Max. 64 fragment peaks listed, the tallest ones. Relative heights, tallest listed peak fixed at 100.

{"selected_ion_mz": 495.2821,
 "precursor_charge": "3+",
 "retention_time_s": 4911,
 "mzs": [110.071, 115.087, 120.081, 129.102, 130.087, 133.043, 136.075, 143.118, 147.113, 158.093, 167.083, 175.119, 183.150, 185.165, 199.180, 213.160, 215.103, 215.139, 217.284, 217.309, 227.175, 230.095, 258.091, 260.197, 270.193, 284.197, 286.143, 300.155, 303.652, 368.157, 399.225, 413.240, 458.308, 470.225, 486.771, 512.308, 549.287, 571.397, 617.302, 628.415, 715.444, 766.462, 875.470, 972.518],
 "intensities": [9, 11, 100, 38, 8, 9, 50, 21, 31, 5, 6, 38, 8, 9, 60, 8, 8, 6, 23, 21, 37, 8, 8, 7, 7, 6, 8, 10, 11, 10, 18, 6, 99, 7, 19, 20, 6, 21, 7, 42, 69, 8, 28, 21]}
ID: ILVDAPC(cam)SGIGLIR (near certain)
Modified residues: carbamidomethylation on C7
Molecular formula: C65H114N18O19S
Matched intensity: 57%
Backbone bonds with an ion: 8 of 13
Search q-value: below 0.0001
Neutral mass: 1482.824 Da
Residues whose order the peaks leave open: V3-A5, G11-I13
Peak labels: 175.119 is y1, 458.308 is y4, 571.397 is y5, 628.415 is y6, 715.444 is y7, 875.470 is y8, 972.518 is y9, 486.771 is y9 2+, 227.175 is b2, 512.308 is b5, 158.093 is y1-NH3, 270.193 is y2-H2O, 199.180 is a2, 185.165 is int(LV-CO), 213.160 is int(LV), 215.103 is int(VD), 230.095 is int(PC(cam)-CO), 258.091 is int(PC(cam)), 284.197 is int(IGL), 399.225 is int(LVDA), 133.043 is imm C(cam)

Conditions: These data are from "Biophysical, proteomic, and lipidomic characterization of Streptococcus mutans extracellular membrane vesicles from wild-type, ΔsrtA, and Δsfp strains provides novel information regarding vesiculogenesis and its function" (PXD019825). Biological source: Streptococcus mutans serotype C. The sample was digested using trypsin. The spectra were recorded on Q Exactive HF.